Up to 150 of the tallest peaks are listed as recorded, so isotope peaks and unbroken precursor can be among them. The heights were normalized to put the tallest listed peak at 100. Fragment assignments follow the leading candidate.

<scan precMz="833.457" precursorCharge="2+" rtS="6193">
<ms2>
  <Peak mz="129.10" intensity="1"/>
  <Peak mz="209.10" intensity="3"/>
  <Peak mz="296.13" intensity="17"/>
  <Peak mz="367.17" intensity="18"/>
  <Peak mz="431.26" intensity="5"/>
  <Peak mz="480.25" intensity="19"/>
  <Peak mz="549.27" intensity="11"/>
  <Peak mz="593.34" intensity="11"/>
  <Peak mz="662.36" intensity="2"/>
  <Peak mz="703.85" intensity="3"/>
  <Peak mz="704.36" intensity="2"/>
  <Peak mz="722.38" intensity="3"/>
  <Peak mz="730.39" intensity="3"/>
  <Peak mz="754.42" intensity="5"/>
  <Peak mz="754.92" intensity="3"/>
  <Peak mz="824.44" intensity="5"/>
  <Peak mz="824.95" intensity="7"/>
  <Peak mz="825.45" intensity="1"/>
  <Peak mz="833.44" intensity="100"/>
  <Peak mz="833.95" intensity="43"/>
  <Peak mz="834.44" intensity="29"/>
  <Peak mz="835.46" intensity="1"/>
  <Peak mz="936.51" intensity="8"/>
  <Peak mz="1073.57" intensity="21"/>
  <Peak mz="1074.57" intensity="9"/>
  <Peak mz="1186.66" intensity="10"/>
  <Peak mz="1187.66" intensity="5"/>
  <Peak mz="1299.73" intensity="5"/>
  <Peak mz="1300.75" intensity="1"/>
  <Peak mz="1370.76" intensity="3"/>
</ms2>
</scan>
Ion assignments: 129.10: y1-H2O, 209.10: internal-HA, 296.13: b3, 367.17: b4, 431.26: y4, 480.25: b5, 593.34: b6, 703.85: b13(2+), 704.36: b13(2+) isotope, 722.38: y6, 730.39: b7, 754.42: y13(2+), 754.92: y13(2+) isotope, 824.44: precursor-H2O(2+), 824.95: precursor-NH3(2+), 825.45: precursor-NH3(2+) isotope, 835.46: y7, 936.51: y8, 1073.57: y9, 1074.57: y9 isotope, 1186.66: y10, 1299.73: y11, 1370.76: y12
Best hit: TGHALLHTLYQGNLK
Reliability: 0.99
Other contenders: none found
Molecular formula: C75H120N22O21
Calculated mass: 1664.8998 Da
Share of listed intensity explained: 46%
Cleavages seen: 10 of 14
Protein match: Succinate dehydrogenase flavoprotein subunit (sdhA, Q88FA7)
Measured neutral mass: 1664.899 Da

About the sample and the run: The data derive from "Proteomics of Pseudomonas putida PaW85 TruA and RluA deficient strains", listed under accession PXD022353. The origin of the sample is Pseudomonas putida KT2440. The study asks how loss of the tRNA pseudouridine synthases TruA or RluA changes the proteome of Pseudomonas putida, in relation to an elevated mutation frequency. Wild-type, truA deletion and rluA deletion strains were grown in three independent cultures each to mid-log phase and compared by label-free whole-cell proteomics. Experimental condition: strain: PaW85 (KT2440 isogenic); material: whole cells; genotype: truA deletion; medium: M9 glucose + casamino acids; time: mid-log phase. Peptides were produced with trypsin as the protease. The instrument in this experiment was LTQ Orbitrap XL.